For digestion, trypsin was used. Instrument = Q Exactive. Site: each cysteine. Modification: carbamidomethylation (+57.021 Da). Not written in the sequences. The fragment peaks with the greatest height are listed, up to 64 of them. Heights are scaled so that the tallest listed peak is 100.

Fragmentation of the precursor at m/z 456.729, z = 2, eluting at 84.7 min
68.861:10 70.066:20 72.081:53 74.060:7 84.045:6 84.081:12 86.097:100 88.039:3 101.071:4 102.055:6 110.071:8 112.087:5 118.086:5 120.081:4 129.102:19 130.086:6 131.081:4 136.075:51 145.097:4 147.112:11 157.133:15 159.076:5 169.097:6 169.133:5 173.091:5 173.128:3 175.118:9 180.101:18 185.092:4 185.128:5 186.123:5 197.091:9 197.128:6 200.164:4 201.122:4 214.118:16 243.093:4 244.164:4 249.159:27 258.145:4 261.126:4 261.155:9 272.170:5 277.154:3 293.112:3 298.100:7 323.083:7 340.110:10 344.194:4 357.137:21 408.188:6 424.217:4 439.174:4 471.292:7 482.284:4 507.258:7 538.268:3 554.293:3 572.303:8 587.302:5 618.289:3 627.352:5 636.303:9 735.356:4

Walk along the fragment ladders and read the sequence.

With a charge of 2+, the precursor at m/z 456.729 amounts to 911.443 Da as a neutral molecule.

y ions read from the C-terminal end; the starting point is water plus a proton (19.018):
y1 147.112: +128.094 = K
y2 261.155: +114.043 = N
y3 408.188: +147.033 = M(+15.99)
y4 507.258: +99.070 = V
y5 636.303: +129.045 = E
The gap from the last y ion to the whole peptide (MH+) is 276.15, which corresponds to a gap consistent with L/I + Y

The steps fix (276.15 Da)EVM(+15.99)NK, where a mass stands for residues that they leave open.

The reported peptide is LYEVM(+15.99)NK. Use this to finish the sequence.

- LY: calculated 276.147, observed 276.15
The peptide's calculated mass is 911.442 Da.

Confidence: 0.99
Labelled peaks:
ion	m/z
V immonium	72.081
E-H2O immonium	84.045
K-NH3 immonium	84.081
L/I immonium	86.097
E immonium	102.055
y1-H2O	129.102
y1-NH3	130.086
Y immonium	136.075
y1	147.112
a2	249.159
y2	261.155
b2	277.154
internal-YE	293.112
y3-CH4SO	344.194
y3	408.188
y4	507.258
y5-CH4SO	572.303
y5-H2O	618.289
y5	636.303